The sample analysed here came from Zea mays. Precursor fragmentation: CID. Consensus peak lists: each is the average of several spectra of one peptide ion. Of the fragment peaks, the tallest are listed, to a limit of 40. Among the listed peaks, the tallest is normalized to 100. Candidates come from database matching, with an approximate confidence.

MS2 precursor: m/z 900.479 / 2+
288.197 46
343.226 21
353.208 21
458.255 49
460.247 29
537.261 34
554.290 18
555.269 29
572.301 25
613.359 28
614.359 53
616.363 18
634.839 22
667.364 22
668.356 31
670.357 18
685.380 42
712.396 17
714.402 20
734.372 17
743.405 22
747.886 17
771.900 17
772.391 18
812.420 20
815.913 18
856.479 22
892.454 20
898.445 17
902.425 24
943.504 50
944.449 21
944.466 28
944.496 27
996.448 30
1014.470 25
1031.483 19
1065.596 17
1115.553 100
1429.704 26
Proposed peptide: GISISNLGDSSPLVGDLR
Certainty: 99%
Modifications: none; Formula: C76H130N22O28; Calculated mass: 1798.9425 Da; Explained intensity: 59%; Bonds covered: 10 of 17
Matched peaks:
288.197 46 y2
343.226 21 ?
353.208 21 b4-H2O
458.255 49 b5
460.247 29 y4
537.261 34 ?
554.290 18 b6-H2O
555.269 29 b6-NH3
572.301 25 b6
613.359 28 ?
614.359 53 ?
616.363 18 ?
634.839 22 ?
667.364 22 b7-H2O
668.356 31 b7-NH3
670.357 18 ?
685.380 42 b7
712.396 17 ?
714.402 20 ?
734.372 17 ?
743.405 22 ?
747.886 17 ?
771.900 17 y15(2+)
772.391 18 y15(2+) iso1
812.420 20 ?
815.913 18 ?
856.479 22 y8
892.454 20 ?
898.445 17 ?
902.425 24 ?
943.504 50 y9
944.449 21 ?
944.466 28 b10
944.496 27 y9 iso1
996.448 30 ?
1014.470 25 b11-NH3
1031.483 19 b11
1065.596 17 ?
1115.553 100 y11
1429.704 26 y14